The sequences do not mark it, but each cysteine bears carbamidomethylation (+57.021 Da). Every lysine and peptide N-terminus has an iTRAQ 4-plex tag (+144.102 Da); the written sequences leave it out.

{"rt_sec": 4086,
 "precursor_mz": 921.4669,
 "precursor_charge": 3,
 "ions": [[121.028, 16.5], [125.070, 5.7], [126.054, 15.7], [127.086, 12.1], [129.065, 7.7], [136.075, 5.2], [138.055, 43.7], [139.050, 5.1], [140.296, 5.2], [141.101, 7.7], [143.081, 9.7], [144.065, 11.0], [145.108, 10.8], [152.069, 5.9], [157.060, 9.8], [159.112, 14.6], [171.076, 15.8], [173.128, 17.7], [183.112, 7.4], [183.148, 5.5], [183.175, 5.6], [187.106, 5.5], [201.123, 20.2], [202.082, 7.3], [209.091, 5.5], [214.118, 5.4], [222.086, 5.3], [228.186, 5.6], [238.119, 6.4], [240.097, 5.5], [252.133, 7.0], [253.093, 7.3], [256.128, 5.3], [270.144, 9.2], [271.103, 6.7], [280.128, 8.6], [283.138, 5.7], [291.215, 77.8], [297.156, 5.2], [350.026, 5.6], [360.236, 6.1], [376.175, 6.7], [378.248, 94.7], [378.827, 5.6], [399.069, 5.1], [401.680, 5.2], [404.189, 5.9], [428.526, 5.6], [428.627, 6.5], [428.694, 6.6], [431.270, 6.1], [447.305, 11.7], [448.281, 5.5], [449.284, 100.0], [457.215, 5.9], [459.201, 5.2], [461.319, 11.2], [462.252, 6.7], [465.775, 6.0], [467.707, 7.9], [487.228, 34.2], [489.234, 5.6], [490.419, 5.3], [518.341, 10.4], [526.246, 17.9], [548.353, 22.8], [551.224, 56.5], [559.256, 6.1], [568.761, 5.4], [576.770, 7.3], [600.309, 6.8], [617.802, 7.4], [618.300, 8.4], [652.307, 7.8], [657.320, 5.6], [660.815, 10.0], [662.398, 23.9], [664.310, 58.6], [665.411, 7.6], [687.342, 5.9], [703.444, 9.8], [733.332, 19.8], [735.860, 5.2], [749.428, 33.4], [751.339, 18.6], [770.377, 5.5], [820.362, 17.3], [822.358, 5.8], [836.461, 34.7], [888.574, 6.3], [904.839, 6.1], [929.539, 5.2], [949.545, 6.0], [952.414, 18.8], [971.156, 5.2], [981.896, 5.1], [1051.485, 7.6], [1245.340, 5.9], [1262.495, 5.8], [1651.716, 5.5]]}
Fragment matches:
y1	291.215
y2	378.248
y3	449.284
y4	548.353
y5	662.398
y6	749.428
y7	836.461
y8	949.545
b4	551.224
b5	664.310
b6	751.339
b8	952.414
b9	1051.485
y2-H2O	360.236
y3-H2O	431.270
b4-CH4SO	487.228
b5-CH4SO	600.309
b6-CH4SO	687.342
b6-H2O	733.332
b7-H2O	820.362
internal VS-CO	159.112
internal LS-CO	173.128
internal LS-H2O	183.112
internal VS	187.106
internal LS	201.123
internal SN	202.082
internal NV	214.118
intact tag	145.108
Assignment: M[Oxidation]SGDLSSNVTVSVTSSTISSNVASK - near certain
Chemical formula: C107[13C]6H196N30[15N]2O45S
Error: -3.8 ppm
Explained intensity: 57%
Bond coverage: 13 of 24
Protein: Keratin, type II cytoskeletal 2 epidermal (KRT2, P35908)
Location: 491-515
Protein's organism: Homo sapiens
Precursor neutral mass: 2761.379 Da
Order not shown by the fragments: M1-D4, S7-N8, T10-T17

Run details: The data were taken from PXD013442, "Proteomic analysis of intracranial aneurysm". The sample originates from Homo sapiens. Recorded for this sample: material: brain vessel tissue; groups in itraq mix: control and three intracranial aneurysm subgroups (pooled). The digest was prepared with trypsin. Peptides were fragmented with HCD and the spectra were recorded on LTQ Orbitrap.